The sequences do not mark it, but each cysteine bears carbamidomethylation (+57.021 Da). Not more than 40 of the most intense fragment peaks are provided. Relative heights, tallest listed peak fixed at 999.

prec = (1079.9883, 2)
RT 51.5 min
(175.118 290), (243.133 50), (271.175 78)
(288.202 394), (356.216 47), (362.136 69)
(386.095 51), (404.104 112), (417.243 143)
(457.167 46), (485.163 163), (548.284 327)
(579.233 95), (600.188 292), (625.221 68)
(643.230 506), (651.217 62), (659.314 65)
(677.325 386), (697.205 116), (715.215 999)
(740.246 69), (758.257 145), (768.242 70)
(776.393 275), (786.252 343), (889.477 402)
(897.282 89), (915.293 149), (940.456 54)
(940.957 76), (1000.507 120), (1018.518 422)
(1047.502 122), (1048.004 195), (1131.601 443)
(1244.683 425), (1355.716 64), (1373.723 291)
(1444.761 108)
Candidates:
1. VDM(+15.99)VDDAELLELVEMEIR plus an aluminium ion in place of three protons (+23.958 Da), site not determined 90%
From protein: Elongation factor Tu (tuf, A5FIJ9) | Position in protein: 138-155 | Precursor neutral mass: 2157.962 Da
Annotation: 175.118 = y1, 288.202 = y2, 417.243 = y3, 548.284 = y4, 677.325 = y5, 776.393 = y6, 889.477 = y7, 1018.518 = y8, 1131.601 = y9, 1244.683 = y10, 1373.723 = y11, 1444.761 = y12, 386.095 = b3, 485.163 = b4, 600.188 = b5, 715.215 = b6, 786.252 = b7, 915.293 = b8, 271.175 = y2-NH3, 659.314 = y5-H2O, 1000.507 = y8-H2O, 1355.716 = y11-H2O, 651.217 = b6-CH4SO, 697.205 = b6-H2O, 768.242 = b7-H2O, 897.282 = b8-H2O, 457.167 = a4, 758.257 = a7, 243.133 = EL internal, 356.216 = ELL internal, 362.136 = M(+15.99)VD internal

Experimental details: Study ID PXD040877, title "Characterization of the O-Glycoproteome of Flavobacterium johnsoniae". Sample source (organism): Flavobacterium johnsoniae UW101. Protease for the digest: trypsin. Source instrument: Orbitrap Fusion Lumos.